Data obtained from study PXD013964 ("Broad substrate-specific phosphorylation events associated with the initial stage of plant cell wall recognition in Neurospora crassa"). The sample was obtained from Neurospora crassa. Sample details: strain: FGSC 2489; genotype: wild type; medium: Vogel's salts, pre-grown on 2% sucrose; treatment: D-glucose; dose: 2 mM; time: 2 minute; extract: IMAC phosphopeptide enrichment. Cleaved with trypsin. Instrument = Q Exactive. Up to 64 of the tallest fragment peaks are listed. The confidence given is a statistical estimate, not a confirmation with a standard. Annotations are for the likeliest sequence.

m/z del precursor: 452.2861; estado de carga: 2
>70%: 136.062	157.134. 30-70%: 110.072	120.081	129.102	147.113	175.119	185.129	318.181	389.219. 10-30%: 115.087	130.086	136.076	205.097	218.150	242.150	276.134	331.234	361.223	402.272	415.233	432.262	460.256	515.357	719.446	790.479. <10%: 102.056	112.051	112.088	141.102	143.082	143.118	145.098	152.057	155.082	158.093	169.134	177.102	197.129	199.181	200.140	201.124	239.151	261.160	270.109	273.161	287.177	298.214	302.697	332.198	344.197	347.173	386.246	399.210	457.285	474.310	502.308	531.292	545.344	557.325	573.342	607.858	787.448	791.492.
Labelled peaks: 147.113 [y1+] | 218.150 [y2+] | 331.234 [y3+] | 402.272 [y4+] | 515.357 [y5+] | 719.446 [y7+] | 790.479 [y8+] | 185.129 [b2+] | 242.150 [b3+] | 389.219 [b4+] | 502.308 [b5+] | 573.342 [b6+] | 129.102 [y1-H2O+] | 130.086 [y1-NH3+] | 200.140 [y2-H2O+] | 201.124 [y2-NH3+] | 157.134 [a2+] | 361.223 [a4+] | 474.310 [a5+] | 545.344 [a6+] | 177.102 [GF-CO internal] | 205.097 [GF internal] | 261.160 [FL internal] | 276.134 [AGF internal] | 298.214 [LAL internal] | 318.181 [GFL internal] | 332.198 [FLA internal] | 120.081 [immonium F]
Candidate: LAGFLALAK
Confidence in the match: 99%
PTMs: none
Calculated mass: 902.5589 Da
Share of listed intensity explained: 62%
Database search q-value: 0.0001
Protein's organism: Neurospora crassa
Stretches of unproven order: none